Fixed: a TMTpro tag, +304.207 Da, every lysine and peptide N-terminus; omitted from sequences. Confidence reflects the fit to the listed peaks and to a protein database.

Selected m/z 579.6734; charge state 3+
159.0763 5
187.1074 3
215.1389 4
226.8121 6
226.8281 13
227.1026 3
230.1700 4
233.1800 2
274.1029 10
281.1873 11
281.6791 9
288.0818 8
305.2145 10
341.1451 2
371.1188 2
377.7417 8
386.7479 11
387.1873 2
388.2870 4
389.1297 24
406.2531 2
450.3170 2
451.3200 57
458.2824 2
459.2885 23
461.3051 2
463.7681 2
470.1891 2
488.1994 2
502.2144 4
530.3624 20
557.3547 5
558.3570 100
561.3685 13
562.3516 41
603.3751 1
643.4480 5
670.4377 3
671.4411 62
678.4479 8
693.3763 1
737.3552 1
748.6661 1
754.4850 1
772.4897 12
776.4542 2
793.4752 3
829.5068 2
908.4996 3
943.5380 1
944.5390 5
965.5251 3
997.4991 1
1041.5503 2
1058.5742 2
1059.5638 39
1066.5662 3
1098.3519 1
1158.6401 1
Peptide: PGVITGDDVQK
Reliability: 0.99
Chemical formula: C64[13C]14H131N15[15N]4O24 | Monoisotopic mass: 1735.9965 Da | Intensity explained: 81% | Backbone bonds with an ion: 9 of 10 | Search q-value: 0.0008 | Precursor neutral mass: 1735.998 Da | Stretches of unproven order: P1-G2
Fragment annotation: 159.0763 (int TG) | 215.1389 (int IT) | 274.1029 (int TGD) | 281.6791 (y2-NH3 2+) | 288.0818 (int GDD) | 305.2145 (cleaved tag) | 387.1873 (int ITGD) | 389.1297 (int TGDD) | 451.3200 (y1) | 459.2885 (b2) | 530.3624 (a3) | 558.3570 (b3) | 561.3685 (y2-H2O) | 562.3516 (y2-NH3) | 643.4480 (a4) | 671.4411 (b4) | 678.4479 (y3) | 754.4850 (b5-H2O) | 772.4897 (b5) | 776.4542 (y4-NH3) | 793.4752 (y4) | 829.5068 (b6) | 908.4996 (y5) | 944.5390 (b7) | 965.5251 (y6) | 1041.5503 (b8-H2O) | 1059.5638 (b8) | 1066.5662 (y7) | 1158.6401 (b9)

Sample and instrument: Protease for the digest: trypsin. MS used: Orbitrap Fusion Lumos.